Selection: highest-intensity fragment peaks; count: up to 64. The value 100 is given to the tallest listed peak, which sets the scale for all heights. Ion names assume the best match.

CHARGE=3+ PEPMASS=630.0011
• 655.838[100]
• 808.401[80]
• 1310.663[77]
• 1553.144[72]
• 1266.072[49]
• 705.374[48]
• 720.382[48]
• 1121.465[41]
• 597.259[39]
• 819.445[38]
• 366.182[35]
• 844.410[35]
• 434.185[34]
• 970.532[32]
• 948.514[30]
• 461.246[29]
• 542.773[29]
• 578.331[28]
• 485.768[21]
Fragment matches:
720.382,y6
819.445,y7
1310.663,y11
655.838,y11²⁺
705.374,y12²⁺
366.182,b3
578.331,b5
461.246,b4-H2O
ID: EHVLVPEHQVLTTEEK [fairly high, 90%]
Modified residues: none; Chemical formula: C83H134N22O28; Calculated monoisotopic mass: 1886.9738 Da; Mass error: +4.1 ppm; Intensity explained: 47%; Observed mass: 1886.981 Da; Residues the ladder does not order: E1-V3, P6-Q9, L11-K16

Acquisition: The sample material stems from Arabidopsis thaliana. Conditions of this sample: strain: Col-0; time: 2.5 weeks growth; medium: soil, 16 hour photoperiod. The peptides come from proteins digested with trypsin. Data acquired on Q Exactive.